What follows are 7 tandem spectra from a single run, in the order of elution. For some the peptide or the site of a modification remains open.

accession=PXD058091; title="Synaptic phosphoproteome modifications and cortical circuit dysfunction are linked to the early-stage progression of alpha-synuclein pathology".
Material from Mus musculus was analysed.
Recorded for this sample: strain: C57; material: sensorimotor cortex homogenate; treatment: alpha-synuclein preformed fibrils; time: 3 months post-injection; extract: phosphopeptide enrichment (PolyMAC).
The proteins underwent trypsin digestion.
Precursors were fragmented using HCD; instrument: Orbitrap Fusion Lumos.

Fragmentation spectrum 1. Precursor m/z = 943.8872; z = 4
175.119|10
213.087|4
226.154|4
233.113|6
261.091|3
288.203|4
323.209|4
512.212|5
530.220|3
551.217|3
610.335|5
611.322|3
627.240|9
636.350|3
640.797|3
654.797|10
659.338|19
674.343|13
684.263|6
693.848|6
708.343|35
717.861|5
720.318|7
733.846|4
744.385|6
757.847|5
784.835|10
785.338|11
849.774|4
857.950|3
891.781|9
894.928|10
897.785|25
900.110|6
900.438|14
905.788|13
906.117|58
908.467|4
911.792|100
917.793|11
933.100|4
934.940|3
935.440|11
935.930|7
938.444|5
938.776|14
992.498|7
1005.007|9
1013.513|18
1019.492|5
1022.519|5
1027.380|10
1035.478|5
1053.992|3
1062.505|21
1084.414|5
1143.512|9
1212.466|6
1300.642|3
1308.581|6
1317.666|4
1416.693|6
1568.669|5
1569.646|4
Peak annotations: [(233.113, "y2 +VD"), (512.212, "b5"), (627.240, "b6 +N(deam)"), (684.263, "b7 +G"), (1027.380, "b10 +PMD"), (1084.414, "b11 +G"), (1212.466, "b12 +Q"), (551.217, "y10-H2O^2+")]
Candidate peptides:
1. TGSEHN(deam)GPMDGQSGSETSPDPPKGSSQHTDSGEMEVD (60%)

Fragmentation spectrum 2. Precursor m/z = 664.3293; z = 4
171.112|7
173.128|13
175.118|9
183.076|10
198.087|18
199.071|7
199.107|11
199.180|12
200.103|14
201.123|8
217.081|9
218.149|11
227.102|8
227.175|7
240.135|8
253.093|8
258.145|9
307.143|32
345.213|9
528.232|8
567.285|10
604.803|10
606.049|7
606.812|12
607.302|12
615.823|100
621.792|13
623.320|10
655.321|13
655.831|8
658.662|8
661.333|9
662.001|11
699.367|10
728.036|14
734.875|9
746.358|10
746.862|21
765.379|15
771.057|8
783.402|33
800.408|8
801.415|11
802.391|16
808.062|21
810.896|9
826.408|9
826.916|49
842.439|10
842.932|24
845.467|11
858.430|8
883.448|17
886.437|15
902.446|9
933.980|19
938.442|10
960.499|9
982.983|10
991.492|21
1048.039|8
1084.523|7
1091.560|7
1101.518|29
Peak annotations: [(218.149, "y2 +AK"), (845.467, "y7"), (960.499, "y8 +D"), (734.875, "y12^2+"), (783.402, "y13^2+ +P"), (826.916, "y14^2+ +S"), (883.448, "y15^2+ +I"), (933.980, "y16^2+ +T"), (991.492, "y17^2+ +D"), (661.333, "y17^3+"), (1048.039, "y18^2+ +L"), (1091.560, "y19^2+ +S"), (728.036, "y19^3+"), (771.057, "y20^3+ +E"), (201.123, "y2-NH3"), (604.803, "y10-NH3^2+"), (982.983, "y17-NH3^2+"), (198.087, "b3-H2O")]
Candidate peptides:
1. GSAQESLDTISPKN(deam)QHDEKELQAK (80%)
2. GSAQESLDTISPKNQ(deam)HDEKELQAK (15%)

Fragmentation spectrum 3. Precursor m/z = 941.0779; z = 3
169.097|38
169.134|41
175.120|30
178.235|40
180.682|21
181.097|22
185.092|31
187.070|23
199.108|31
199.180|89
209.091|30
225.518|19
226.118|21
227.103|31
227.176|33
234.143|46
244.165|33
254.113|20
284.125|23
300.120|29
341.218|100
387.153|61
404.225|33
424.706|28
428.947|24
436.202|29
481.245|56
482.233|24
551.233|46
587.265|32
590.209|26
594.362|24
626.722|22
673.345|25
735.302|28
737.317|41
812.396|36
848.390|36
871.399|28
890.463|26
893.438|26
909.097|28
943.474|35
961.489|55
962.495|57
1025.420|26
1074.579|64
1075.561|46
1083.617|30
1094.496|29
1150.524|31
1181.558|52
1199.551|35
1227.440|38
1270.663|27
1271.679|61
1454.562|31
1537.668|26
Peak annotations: [(234.143, "y2 +SK"), (436.202, "y4 +SD"), (551.233, "y5 +D"), (737.317, "y6 +W"), (1227.440, "y10"), (227.176, "b2 +LL"), (890.463, "b8"), (961.489, "b9 +A"), (481.245, "b9^2+"), (1074.579, "b10 +L"), (943.474, "b9-H2O"), (199.180, "a2"), (962.495, "b9 13C")]
Candidate peptides:
1. LLTSSHHNALLT(ph)PESDC(cam)QWDSDSK (45%)
2. LLTSSHHNALLTPES(ph)DC(cam)QWDSDSK (45%)

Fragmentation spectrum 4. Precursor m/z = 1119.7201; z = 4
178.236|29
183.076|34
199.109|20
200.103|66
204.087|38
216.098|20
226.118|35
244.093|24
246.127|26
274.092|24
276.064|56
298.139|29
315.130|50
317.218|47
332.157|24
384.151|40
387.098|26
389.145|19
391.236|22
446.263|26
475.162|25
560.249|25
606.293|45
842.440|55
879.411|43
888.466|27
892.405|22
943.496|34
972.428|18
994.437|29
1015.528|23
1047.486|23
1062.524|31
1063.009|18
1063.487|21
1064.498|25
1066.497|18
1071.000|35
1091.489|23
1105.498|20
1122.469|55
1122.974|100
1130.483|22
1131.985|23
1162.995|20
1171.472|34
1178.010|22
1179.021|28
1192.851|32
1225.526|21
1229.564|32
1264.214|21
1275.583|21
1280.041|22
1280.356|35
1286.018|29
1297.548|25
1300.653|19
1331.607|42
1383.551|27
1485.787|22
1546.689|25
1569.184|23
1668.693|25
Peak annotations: [(317.218, "y3 +GLK"), (446.263, "y4 +E"), (606.293, "y5 +C(cam)"), (879.411, "y7 +C(cam)L"), (994.437, "y8 +D"), (1383.551, "y11 +MEE"), (1171.472, "y19^2+"), (200.103, "b2 +AQ"), (315.130, "b3 +D"), (475.162, "b4 +C(cam)"), (1122.469, "y19-H3PO4^2+"), (183.076, "b2-NH3"), (1225.526, "b12-NH3"), (1122.974, "y19-H3PO4^2+ 13C")]
Candidate peptides:
1. AQDC(cam)ISQGPSPTPTHGYAHQPPLMHS(ph)ESMEEDC(cam)LC(cam)EGLK isolated at M+1 (40%)
2. AQDC(cam)ISQGPSPTPTHGYAHQPPLMHSES(ph)MEEDC(cam)LC(cam)EGLK isolated at M+1 (35%)

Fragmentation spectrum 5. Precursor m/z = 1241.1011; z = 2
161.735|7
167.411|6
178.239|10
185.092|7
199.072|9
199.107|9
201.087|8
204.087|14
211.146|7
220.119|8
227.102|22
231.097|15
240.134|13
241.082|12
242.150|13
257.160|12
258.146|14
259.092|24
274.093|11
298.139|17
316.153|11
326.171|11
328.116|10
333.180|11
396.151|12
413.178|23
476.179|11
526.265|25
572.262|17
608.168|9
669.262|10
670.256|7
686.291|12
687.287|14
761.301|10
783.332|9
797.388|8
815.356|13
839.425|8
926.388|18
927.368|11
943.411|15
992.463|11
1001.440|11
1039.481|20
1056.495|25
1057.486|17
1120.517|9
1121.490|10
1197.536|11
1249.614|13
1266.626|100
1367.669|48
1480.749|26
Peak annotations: [(572.262, "y4"), (687.287, "y5 +D"), (815.356, "y6 +Q"), (943.411, "y7 +Q"), (1056.495, "y8 +L"), (1266.626, "y10 +PL"), (1367.669, "y11 +T"), (1480.749, "y12 +L"), (316.153, "b3 +N(deam)SL"), (476.179, "b4 +C(cam)"), (1001.440, "b10"), (257.160, "y2-H2O"), (258.146, "y2-NH3"), (670.256, "y5-NH3"), (926.388, "y7-NH3"), (1039.481, "y8-NH3"), (1249.614, "y10-NH3"), (298.139, "b3-H2O"), (1197.536, "b12-H2O"), (185.092, "int(PS)"), (199.107, "int(TP)"), (211.146, "int(PL)"), (242.150, "int(LQ)"), (413.178, "int(PSGGN)"), (526.265, "int(PSGGNI)")]
Candidate peptides:
1. N(deam)SLC(cam)PSGGNILTPLLQQDC(cam)HQK (90%)

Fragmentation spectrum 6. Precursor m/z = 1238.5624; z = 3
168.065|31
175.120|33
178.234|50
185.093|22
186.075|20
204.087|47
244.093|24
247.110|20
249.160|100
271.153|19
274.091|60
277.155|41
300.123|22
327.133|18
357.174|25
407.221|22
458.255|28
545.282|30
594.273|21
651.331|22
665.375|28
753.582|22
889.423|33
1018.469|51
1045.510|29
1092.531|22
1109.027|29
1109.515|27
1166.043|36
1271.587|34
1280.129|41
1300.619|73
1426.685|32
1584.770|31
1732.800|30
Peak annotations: [(175.120, "y1 +R"), (458.255, "y3 +PW"), (545.282, "y4 +S"), (889.423, "y7 +TNE"), (1018.469, "y8 +E"), (1300.619, "y11 +PGK"), (277.155, "b2 +LY"), (594.273, "b5 +TTD"), (1426.685, "y13-H3PO4"), (1584.770, "y15-H3PO4"), (1109.027, "y20-H3PO4^2+"), (249.160, "a2"), (185.093, "int(SP)"), (244.093, "int(DQ)")]
Candidate peptides:
1. LYTTDQSTFDILQDLEFSAGS(ph)PGKETNESPWR isolated at M+1 (85%)

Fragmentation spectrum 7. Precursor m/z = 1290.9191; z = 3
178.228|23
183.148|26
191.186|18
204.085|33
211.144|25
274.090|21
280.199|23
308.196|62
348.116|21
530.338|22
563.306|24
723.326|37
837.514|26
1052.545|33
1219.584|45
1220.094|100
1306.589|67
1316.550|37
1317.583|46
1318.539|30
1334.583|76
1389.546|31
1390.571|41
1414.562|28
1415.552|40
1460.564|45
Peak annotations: [(563.306, "y5"), (723.326, "y6 +C(cam)"), (1389.546, "y12"), (1460.564, "y13 +A"), (1219.584, "y22^2+"), (1334.583, "b12-H3PO4"), (1414.562, "b12-H2O"), (1415.552, "b12-NH3"), (308.196, "int(PPL)"), (1220.094, "y22^2+ 13C")]
Candidate peptides:
1. ADS(ph)RDYTEIDSVPPLPLYALLAADDDSYC(cam)SSLEK isolated at M+1 (20%)
2. ADSRDYTEIDS(ph)VPPLPLYALLAADDDSYC(cam)SSLEK isolated at M+1 (20%)
3. ADSRDYT(ph)EIDSVPPLPLYALLAADDDSYC(cam)SSLEK isolated at M+1 (15%)